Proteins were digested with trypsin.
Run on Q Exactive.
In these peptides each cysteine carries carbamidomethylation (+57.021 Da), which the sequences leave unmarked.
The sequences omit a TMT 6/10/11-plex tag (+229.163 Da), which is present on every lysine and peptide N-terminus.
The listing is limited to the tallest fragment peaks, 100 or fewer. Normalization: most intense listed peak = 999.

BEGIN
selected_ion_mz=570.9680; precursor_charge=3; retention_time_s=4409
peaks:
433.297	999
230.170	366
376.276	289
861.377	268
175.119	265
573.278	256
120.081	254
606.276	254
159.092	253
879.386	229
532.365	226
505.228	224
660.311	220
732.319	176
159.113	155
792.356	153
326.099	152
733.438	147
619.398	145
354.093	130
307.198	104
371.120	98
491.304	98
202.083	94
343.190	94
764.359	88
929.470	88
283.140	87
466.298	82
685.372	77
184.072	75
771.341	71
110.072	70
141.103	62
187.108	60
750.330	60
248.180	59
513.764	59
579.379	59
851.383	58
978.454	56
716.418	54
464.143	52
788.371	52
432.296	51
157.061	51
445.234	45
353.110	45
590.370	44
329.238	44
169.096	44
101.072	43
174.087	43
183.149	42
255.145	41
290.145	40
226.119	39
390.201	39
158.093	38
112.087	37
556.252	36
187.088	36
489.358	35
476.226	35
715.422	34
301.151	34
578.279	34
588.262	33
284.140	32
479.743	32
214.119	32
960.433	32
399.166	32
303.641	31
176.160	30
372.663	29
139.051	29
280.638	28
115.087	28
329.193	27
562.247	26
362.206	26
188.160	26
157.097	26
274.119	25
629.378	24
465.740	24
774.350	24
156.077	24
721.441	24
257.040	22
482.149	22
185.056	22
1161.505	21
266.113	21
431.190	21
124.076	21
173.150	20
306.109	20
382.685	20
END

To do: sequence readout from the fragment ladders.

Given a precursor m/z of 570.9680 and a charge of 3+, the neutral mass equals 1709.882 Da.

y-ion series, C-terminus onward, starting at 19.018 (water plus a proton):
y1 376.276: +357.258 = K(+229.16)
y2 433.297: +57.021 = G
y3 532.365: +99.068 = V
y4 619.398: +87.033 = S
y5 733.438: +114.040 = N
Spacing between the final y ion and MH+: 977.45 = a gap, not read here

The b ladder begins at 1.007 (a proton) and is read from the N-terminus:
b1 390.201: +389.194 = C(+57.02) with the terminal +229.16
b2 505.228: +115.027 = D
b3 606.276: +101.048 = T
b4 792.356: +186.080 = W
b5 879.386: +87.030 = S
b6 978.454: +99.068 = V

The matched sequence, CDTWSVNSVGK, has a theoretical mass of 1709.881 Da.

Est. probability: 99%
Fragment matches: {"157.097": "internal VG", "159.092": "immonium W", "159.113": "internal SV-CO", "169.096": "internal SV-H2O", "174.087": "internal NS-CO", "184.072": "internal NS-H2O", "187.108": "internal SV", "202.083": "internal NS", "214.119": "internal VN", "230.170": "cleaved tag", "274.119": "internal WS", "283.140": "internal SVN-H2O", "301.151": "internal SVN", "362.206": "a1+", "376.276": "y1+", "390.201": "b1+", "433.297": "y2+", "505.228": "b2+", "532.365": "y3+", "578.279": "a3+", "588.262": "b3-H2O+", "606.276": "b3+", "619.398": "y4+", "716.418": "y5-NH3+", "733.438": "y5+", "764.359": "a4+", "774.350": "b4-H2O+", "792.356": "b4+", "861.377": "b5-H2O+", "879.386": "b5+", "978.454": "b6+"}